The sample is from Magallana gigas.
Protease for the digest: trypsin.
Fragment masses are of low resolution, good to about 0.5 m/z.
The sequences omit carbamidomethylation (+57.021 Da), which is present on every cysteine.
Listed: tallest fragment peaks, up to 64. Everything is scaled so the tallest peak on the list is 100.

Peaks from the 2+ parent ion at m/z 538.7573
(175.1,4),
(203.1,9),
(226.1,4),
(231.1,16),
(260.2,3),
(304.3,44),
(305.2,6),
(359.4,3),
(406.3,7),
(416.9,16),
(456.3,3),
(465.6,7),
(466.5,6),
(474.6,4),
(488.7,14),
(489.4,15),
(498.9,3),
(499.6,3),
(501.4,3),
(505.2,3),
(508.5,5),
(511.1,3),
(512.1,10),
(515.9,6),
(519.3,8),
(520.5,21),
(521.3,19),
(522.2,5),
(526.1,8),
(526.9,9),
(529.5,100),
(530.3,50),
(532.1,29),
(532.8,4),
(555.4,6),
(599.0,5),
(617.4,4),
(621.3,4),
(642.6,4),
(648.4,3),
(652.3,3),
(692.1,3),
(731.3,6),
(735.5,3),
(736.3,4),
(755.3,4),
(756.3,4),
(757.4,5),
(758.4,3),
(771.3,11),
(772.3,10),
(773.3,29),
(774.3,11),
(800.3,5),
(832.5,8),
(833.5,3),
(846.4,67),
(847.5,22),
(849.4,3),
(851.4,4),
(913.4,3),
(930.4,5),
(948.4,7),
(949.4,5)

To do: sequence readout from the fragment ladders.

Precursor m/z 538.7573 at 2+ works out to 1075.500 Da neutral mass.

We read the y series from the C-terminus, starting from water plus a proton (19.018):
y2 260.2: +241.2 = perhaps K/Q + L/I (order unknown)
y3 359.4: +99.2 = V
y5 617.4: +258.0 = a mass that would fit E + E
y6 731.3: +113.9 = N
y7 846.4: +115.1 = D
The gap from the last y ion to the whole peptide (MH+) is 230.1, which corresponds to perhaps D + D, or E + T, or M + V (order unknown)

b ladder, read from the N-terminal end, beginning with a proton (1.007):
b2 231.1: +230.1 = perhaps D + D, or E + T, or M + V (order unknown)
b 930.4: +699.3 = residues not identified by this step
Whole peptide (MH+, less water) minus the last b ion: 128.1 = K/Q

From b 930.4, y 260.2 and the neutral mass: 113.1 = L/I

That gives [230.1 Da]DN[258.0 Da]VL(K/Q); these steps do not settle the rest. Leu and Ile weigh the same, so both are written L.

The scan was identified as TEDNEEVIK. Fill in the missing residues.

230.1 = TE (calculated 230.090)
258.0 = EE (calculated 258.085)
The peptide's calculated mass is 1075.503 Da.

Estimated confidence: 0.99
Ion assignments: 203.1 [a2] | 231.1 [b2] | 260.2 [y2] | 359.4 [y3] | 488.7 [y8²⁺ or y4] | 529.5 [p-H2O²⁺] | 617.4 [y5] | 731.3 [y6] | 800.3 [b7-NH3] | 846.4 [y7] | 847.5 [y7 M+1] | 913.4 [b8-NH3] | 930.4 [b8]